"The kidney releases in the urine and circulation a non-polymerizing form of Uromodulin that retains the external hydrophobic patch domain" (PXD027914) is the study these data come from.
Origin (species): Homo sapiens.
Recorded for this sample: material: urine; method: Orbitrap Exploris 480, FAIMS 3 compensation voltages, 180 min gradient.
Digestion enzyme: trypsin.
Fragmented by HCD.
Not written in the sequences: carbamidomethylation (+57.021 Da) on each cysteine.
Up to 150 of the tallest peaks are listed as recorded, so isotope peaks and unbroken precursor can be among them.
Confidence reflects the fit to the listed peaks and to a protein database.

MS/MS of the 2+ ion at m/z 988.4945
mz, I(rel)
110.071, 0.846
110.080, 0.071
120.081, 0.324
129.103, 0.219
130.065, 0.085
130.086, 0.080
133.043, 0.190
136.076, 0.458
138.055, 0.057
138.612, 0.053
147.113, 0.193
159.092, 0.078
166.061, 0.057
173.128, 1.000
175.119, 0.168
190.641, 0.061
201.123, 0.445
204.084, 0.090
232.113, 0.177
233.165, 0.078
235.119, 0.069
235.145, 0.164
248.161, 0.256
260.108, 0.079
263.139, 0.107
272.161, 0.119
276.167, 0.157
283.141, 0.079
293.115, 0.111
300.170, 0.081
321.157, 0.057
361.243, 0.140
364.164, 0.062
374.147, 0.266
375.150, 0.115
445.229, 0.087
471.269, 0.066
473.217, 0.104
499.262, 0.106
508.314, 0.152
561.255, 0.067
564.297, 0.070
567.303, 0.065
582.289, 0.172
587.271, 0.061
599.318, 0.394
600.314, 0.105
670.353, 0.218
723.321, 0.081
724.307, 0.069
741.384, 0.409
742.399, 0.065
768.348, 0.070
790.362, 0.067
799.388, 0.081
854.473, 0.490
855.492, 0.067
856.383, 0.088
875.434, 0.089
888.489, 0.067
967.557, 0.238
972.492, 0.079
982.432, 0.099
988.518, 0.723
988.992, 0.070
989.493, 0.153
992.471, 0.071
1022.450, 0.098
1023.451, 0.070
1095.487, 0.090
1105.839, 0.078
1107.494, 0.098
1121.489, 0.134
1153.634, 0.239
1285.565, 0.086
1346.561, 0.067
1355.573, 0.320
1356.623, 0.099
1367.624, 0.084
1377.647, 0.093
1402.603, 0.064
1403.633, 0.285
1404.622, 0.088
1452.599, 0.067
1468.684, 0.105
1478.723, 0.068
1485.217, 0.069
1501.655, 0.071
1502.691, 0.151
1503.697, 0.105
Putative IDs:
  YVVHTNYDEYAIFLTK (confident)
Molecular formula: C94H134N20O27; Explained intensity: 29%; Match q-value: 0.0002; Organism: Homo sapiens
Explained peaks: imm(H) 110.071, imm(F) 120.081, y1-H2O 129.103, y1-NH3 130.086, imm(Y) 136.076, y1 147.113, a2 235.145, y2 248.161, b2 263.139, y3 361.243, a4 471.269, b4 499.262, y4 508.314, b9(2+) 561.255, b5 600.314, y13-NH3(2+) 799.388, y7 855.492, b9 1121.489, b11 1355.573, b12 1468.684